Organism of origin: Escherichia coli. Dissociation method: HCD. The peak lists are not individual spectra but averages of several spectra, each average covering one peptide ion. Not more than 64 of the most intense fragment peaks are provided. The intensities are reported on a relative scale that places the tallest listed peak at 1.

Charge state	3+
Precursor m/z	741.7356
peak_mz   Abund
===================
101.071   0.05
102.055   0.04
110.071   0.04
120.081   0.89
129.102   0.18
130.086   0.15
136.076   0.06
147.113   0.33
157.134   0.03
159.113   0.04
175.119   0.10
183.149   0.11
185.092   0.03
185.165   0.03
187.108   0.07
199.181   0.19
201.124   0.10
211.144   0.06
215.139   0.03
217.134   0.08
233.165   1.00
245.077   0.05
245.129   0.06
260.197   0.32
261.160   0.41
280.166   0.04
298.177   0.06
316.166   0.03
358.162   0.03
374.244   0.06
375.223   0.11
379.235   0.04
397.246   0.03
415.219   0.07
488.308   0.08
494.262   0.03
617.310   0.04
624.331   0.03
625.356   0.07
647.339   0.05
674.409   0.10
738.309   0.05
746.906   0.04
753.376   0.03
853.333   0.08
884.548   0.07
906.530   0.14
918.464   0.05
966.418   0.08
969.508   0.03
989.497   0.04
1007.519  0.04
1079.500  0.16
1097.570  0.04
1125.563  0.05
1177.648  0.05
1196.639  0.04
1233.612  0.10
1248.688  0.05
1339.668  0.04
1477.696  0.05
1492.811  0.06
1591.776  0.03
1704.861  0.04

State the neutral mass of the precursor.
A neutral mass of 2222.185 Da follows from (m/z − 1.00728) × 3.

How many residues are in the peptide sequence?
Its length is 20 residues.

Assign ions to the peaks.
147.113	y1 +K
260.197	y2 +I
375.223	y3 +D
488.308	y4 +I
674.409	y6 +SV
884.548	y8 +PI
1177.648	y11 +GVD(na)
1248.688	y12 +A
1492.811	y14 +PF
746.906	y14²⁺
261.160	b2 +FI
374.244	b3 +L
1339.668	b12
129.102	y1-H2O
130.086	y1-NH3
233.165	a2
159.113	SV-CO internal
183.149	PI-CO internal
187.108	SV internal
201.124	IS internal
211.144	PI internal
217.134	PF-CO internal
245.077	DE internal
245.129	PF internal
280.166	PIS-H2O internal
298.177	PIS internal
316.166	PFA internal
358.162	LDE internal
397.246	PISV internal
415.219	SVID internal
625.356	PISVID internal
102.055	E immonium
120.081	F immonium

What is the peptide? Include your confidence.
FILLDEPFAGVDPISVIDIK, carrying a sodium ion in place of a proton (+21.982 Da) at an undetermined site [confident]

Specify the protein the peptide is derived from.
Lipopolysaccharide export system ATP-binding protein LptB (lptB, P0A9V1), residues 158 to 177.